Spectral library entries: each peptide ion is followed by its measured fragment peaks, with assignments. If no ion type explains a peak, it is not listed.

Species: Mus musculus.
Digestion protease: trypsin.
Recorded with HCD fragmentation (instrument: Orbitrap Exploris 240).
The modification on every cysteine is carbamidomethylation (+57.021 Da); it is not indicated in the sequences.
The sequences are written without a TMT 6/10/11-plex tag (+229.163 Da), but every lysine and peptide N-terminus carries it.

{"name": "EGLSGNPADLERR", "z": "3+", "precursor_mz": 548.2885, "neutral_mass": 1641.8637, "ions": [[112.085, 19, "Imm-R-17"], [166.111, 50, "y2^2"], [175.116, 71, "y1"], [230.166, 29, "tag ion"], [284.120, 19, "int(PAD)"], [287.172, 58, "y4^2"], [314.189, 10, "y2-17"], [331.214, 20, "y2"], [359.207, 16, "b1"], [416.228, 34, "b2"], [420.216, 13, "y7-17^2"], [428.729, 33, "y7^2"], [443.229, 14, "y3-17"], [501.316, 22, "a3"], [529.310, 47, "b3"], [556.311, 22, "y4-17"], [573.337, 23, "y4"], [598.330, 10, "b4-18"], [616.341, 39, "b4"], [642.826, 17, "y12^2"], [671.336, 35, "y5-17"], [673.360, 69, "b5"], [682.341, 13, "int(PADLER)"], [688.362, 14, "y5"], [742.374, 48, "y6-17"], [759.406, 38, "y6"], [787.401, 100, "b6"], [839.422, 35, "y7-17"], [856.449, 13, "y7"], [1070.514, 17, "b9"]]}
Posterior probability: 0.99